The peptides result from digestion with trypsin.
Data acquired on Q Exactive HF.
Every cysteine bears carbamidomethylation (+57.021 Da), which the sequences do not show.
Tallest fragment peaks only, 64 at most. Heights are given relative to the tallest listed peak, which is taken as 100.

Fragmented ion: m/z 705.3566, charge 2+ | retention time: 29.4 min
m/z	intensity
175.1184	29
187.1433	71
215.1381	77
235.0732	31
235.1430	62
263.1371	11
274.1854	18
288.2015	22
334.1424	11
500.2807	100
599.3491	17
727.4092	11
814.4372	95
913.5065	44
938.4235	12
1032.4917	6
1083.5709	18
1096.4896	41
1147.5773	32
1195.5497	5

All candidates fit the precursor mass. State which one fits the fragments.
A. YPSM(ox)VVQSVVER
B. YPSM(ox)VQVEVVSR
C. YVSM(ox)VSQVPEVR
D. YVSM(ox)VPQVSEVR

Result: C, YVSM(ox)VSQVPEVR. A count of matched b and y ions gives 1 for A, 1 for B, 9 for C and 6 for D.

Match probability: 99%
Matched peaks:
175.1184: y1
235.0732: int SM(ox)
235.1430: a2
263.1371: b2
274.1854: y2
334.1424: int VSM(ox)
500.2807: y4
599.3491: y5
727.4092: y6
814.4372: y7
913.5065: y8
1083.5709: y10-CH4SO
1147.5773: y10